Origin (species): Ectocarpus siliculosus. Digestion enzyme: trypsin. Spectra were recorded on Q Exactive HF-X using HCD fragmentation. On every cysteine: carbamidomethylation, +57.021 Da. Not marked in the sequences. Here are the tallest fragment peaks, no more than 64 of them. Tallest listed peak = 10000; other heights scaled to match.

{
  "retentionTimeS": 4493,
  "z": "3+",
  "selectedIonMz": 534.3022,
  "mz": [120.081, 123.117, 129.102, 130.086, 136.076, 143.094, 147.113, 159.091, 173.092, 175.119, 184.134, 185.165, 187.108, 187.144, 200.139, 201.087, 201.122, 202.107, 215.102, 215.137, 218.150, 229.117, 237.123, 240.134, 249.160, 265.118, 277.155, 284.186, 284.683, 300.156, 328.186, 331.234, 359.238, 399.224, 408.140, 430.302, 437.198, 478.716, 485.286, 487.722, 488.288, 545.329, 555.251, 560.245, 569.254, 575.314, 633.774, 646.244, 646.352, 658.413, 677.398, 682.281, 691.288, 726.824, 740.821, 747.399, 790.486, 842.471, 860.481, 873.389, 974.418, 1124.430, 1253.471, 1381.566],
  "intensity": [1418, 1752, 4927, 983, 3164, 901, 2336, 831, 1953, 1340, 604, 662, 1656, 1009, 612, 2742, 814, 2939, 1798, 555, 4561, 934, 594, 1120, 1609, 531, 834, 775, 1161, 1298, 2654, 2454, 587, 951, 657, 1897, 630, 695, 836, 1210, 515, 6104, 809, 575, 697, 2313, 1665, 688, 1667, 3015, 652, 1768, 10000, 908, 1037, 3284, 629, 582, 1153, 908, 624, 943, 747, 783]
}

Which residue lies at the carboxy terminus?
Residue: arginine (R).

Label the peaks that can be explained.
y1 +R: 175.119
y3 +IA: 359.238
y5 +SE: 575.314
y6 +A: 646.352
y7 +T: 747.399
y8 +L: 860.481
b2 +AE: 201.087
b3 +V: 300.156
b4 +V: 399.224
y8-18: 842.471
a2: 173.092

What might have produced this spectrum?
- AEVVAASILTASEIAR (confidence 99%)